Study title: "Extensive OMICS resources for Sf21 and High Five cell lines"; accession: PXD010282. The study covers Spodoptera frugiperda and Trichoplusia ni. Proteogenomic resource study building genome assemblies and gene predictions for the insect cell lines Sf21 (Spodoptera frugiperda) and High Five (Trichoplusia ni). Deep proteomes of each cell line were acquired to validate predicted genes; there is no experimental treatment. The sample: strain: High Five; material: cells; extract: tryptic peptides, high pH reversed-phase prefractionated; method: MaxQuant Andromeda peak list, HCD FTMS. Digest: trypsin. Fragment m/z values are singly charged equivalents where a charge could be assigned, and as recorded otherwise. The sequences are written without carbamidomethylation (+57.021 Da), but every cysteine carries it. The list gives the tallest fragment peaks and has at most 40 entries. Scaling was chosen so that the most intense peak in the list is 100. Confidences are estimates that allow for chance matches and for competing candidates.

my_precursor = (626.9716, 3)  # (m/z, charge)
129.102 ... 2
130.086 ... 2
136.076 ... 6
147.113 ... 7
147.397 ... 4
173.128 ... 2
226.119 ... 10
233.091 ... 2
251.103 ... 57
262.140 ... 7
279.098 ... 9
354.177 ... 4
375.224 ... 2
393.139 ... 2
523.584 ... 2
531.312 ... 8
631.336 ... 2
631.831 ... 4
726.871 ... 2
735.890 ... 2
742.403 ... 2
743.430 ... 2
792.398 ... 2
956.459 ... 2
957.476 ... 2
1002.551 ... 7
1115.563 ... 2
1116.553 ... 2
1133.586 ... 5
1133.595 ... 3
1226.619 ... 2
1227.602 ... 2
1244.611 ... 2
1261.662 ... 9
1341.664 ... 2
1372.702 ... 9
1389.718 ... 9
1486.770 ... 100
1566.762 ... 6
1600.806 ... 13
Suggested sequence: DYNPQQMSLRN[Deamidated]GVLDK
Est. probability: 95%
Mods: deamidation on N11 | Formula: C79H127N23O28S | Theoretical neutral mass: 1877.8942 Da | Bonds covered: 10 of 15 | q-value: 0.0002 | Source protein: histidine--tRNA ligase (LOC113508450, A0A7E5X2A1) | Residues: 156-171 | Residues whose order the peaks leave open: D1-Y2, S8-N11, G12-V13
Peak annotations:
ion	m/z
y1-H2O	129.102
y1-NH3	130.086
imm(Y)	136.076
y1	147.113
PQ internal	226.119
a2	251.103
y2	262.140
b2	279.098
PQQ internal	354.177
y3	375.224
b3	393.139
y5	531.312
y11^2+	631.336
y14-NH3^2+	792.398
y9	1002.551
y10-NH3	1116.553
y10	1133.595
y11-NH3	1244.611
y11	1261.662
y12-NH3	1372.702
y12	1389.718
y13	1486.770
y14	1600.806